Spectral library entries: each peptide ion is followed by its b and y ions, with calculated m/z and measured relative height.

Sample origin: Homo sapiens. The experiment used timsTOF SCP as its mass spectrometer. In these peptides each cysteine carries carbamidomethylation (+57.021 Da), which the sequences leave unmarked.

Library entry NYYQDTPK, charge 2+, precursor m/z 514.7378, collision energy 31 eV
1. (244.1656,379) (y2)
2. (278.1135,425) (b2)
3. (345.2133,375) (y3)
4. (441.1768,359) (b3)
5. (460.2402,223) (y4)
6. (588.2988,811) (y5)
7. (751.3621,1000) (y6)
8. (914.4254,442) (y7)

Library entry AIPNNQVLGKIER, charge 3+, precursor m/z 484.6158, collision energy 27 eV
1. (304.1616,1000) (y2)
2. (417.2456,728) (y3)
3. (528.8116,985) (y9²⁺)
4. (545.3406,757) (y4)
5. (585.8331,846) (y10²⁺)
6. (602.3621,912) (y5)
7. (634.3595,875) (y11²⁺)
8. (715.4461,551) (y6)
9. (814.5145,522) (y7)
10. (942.5731,632) (y8)
11. (1056.6160,522) (y9)
12. (1170.6589,323) (y10)

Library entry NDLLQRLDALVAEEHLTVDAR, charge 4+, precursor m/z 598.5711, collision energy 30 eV
1. (230.0771,394) (b2)
2. (246.1561,715) (y2)
3. (561.2991,686) (y5)
4. (620.3200,693) (y11²⁺)
5. (674.3832,182) (y6)
6. (712.3806,1000) (y13²⁺)

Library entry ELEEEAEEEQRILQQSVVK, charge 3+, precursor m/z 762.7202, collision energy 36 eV
1. (243.1339,254) (b2)
2. (246.1812,145) (y2)
3. (345.2496,299) (y3)
4. (372.1765,267) (b3)
5. (432.2816,375) (y4)
6. (501.2191,219) (b4)
7. (535.8376,219) (y9²⁺)
8. (560.3402,245) (y5)
9. (599.8669,319) (y10²⁺)
10. (630.2617,106) (b5)
11. (664.3882,206) (y11²⁺)
12. (686.7968,247) (b11²⁺)
13. (688.3988,217) (y6)
14. (701.2988,189) (b6)
15. (728.9095,282) (y12²⁺)
16. (743.3388,54) (b12²⁺)
17. (793.4308,488) (y13²⁺)
18. (801.4829,182) (y7)
19. (828.9494,1000) (y14²⁺)
20. (830.3414,215) (b7)
21. (893.4707,477) (y15²⁺)
22. (914.5670,106) (y8)
23. (927.9395,197) (b15²⁺)
24. (957.9920,236) (y16²⁺)
25. (959.3840,147) (b8)
26. (1022.5133,254) (y17²⁺)
27. (1079.0553,289) (y18²⁺)
28. (1088.4266,171) (b9)

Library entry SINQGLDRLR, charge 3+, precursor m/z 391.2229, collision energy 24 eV
1. (280.1692,177) (y4²⁺)
2. (288.2030,221) (y2)
3. (315.1663,177) (b3)
4. (365.2219,235) (y6²⁺)
5. (429.2512,195) (y7²⁺)
6. (443.2249,151) (b4)
7. (444.3041,127) (y3)
8. (486.2727,1000) (y8²⁺)
9. (500.2463,134) (b5)
10. (542.8147,173) (y9²⁺)
11. (559.3311,202) (y4)
12. (729.4366,151) (y6)

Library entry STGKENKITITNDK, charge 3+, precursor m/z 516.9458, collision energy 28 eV
1. (262.1397,137) (y2)
2. (373.1956,182) (b7²⁺)
3. (374.2034,168) (b4)
4. (376.1827,312) (y3)
5. (402.7267,511) (y7²⁺)
6. (429.7376,480) (b8²⁺)
7. (466.7742,203) (y8²⁺)
8. (477.2303,373) (y4)
9. (480.2614,213) (b9²⁺)
10. (503.2460,190) (b5)
11. (523.7957,228) (y9²⁺)
12. (536.8035,197) (b10²⁺)
13. (588.3170,251) (y10²⁺)
14. (590.3144,439) (y5)
15. (617.2889,269) (b6)
16. (652.3644,205) (y11²⁺)
17. (680.8752,253) (y12²⁺)
18. (691.3621,1000) (y6)
19. (701.8622,201) (b13²⁺)
20. (731.3990,217) (y13²⁺)
21. (745.3839,580) (b7)
22. (804.4462,288) (y7)
23. (858.4680,157) (b8)
24. (1046.5841,25) (y9)
25. (1175.6266,103) (y10)

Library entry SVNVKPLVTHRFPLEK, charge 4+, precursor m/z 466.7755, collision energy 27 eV
1. (301.1506,747) (b3)
2. (389.2395,346) (y3)
3. (463.7640,716) (y7²⁺)
4. (486.2922,537) (y4)
5. (514.2878,821) (y8²⁺)
6. (563.8220,722) (y9²⁺)
7. (620.3641,599) (y10²⁺)
8. (625.3668,407) (b6)
9. (668.8904,1000) (y11²⁺)
10. (732.9379,500) (y12²⁺)
11. (789.4617,302) (y6)
12. (926.5207,346) (y7)
13. (1027.5684,117) (y8)

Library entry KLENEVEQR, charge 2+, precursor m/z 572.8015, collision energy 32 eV
1. (303.1775,551) (y2)
2. (432.2201,412) (y3)
3. (485.2718,529) (b4)
4. (531.2885,1000) (y4)
5. (614.3144,184) (b5)
6. (660.3311,625) (y5)
7. (774.3741,787) (y6)
8. (842.4254,507) (b7)
9. (903.4166,956) (y7)
10. (970.4840,779) (b8)
11. (1016.5007,419) (y8)

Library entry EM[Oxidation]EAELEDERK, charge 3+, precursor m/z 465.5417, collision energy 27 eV
1. (277.0853,478) (b2)
2. (303.2139,319) (y2)
3. (432.2565,363) (y3)
4. (459.7300,510) (y7²⁺)
5. (477.1650,199) (b4)
6. (495.2485,458) (y8²⁺)
7. (547.2834,339) (y4)
8. (559.7698,1000) (y9²⁺)
9. (606.2076,462) (b5)
10. (633.2875,458) (y10²⁺)
11. (676.3260,287) (y5)
12. (789.4101,410) (y6)
13. (918.4527,335) (y7)
14. (989.4898,219) (y8)

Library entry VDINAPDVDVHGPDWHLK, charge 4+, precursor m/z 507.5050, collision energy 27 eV
1. (328.1867,254) (b3)
2. (397.2558,301) (y3)
3. (398.2110,219) (y6²⁺)
4. (426.7218,445) (y7²⁺)
5. (442.2296,614) (b4)
6. (495.2512,288) (y8²⁺)
7. (513.2667,339) (b5)
8. (544.7855,555) (y9²⁺)
9. (583.3351,310) (y4)
10. (602.2989,373) (y10²⁺)
11. (651.8331,1000) (y11²⁺)
12. (665.3253,141) (b13²⁺)
13. (698.3621,292) (y5)
14. (709.3466,345) (y12²⁺)
15. (725.3464,188) (b7)
16. (757.8730,495) (y13²⁺)
17. (793.3915,429) (y14²⁺)
18. (795.4148,361) (y6)
19. (850.4130,313) (y15²⁺)
20. (852.4363,310) (y7)
21. (884.4079,132) (b16²⁺)
22. (989.4952,226) (y8)
23. (1203.5906,116) (y10)

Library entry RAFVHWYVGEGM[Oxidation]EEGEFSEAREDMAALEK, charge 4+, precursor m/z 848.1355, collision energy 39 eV
1. (306.1743,390) (b5²⁺)
2. (375.2139,350) (b3)
3. (389.2395,267) (y3)
4. (399.2139,610) (b6²⁺)
5. (474.2823,333) (b4)
6. (480.7456,350) (b7²⁺)
7. (530.2798,477) (b8²⁺)
8. (531.3137,420) (y5)
9. (558.7905,333) (b9²⁺)
10. (611.3412,1000) (b5)
11. (623.3118,270) (b10²⁺)
12. (651.8226,407) (b11²⁺)
13. (662.3542,277) (y6)
14. (725.3403,257) (b12²⁺)
15. (789.8616,280) (b13²⁺)
16. (797.4205,293) (b6)
17. (841.8881,463) (y15²⁺)
18. (906.4094,223) (y16²⁺)
19. (947.4149,213) (b16²⁺)
20. (960.4839,227) (b7)
21. (970.9307,437) (y17²⁺)
22. (1059.5522,237) (b8)
23. (1137.4805,300) (y20²⁺)
24. (1165.9912,243) (y21²⁺)
25. (1215.5254,200) (y22²⁺)
26. (1297.0571,297) (y23²⁺)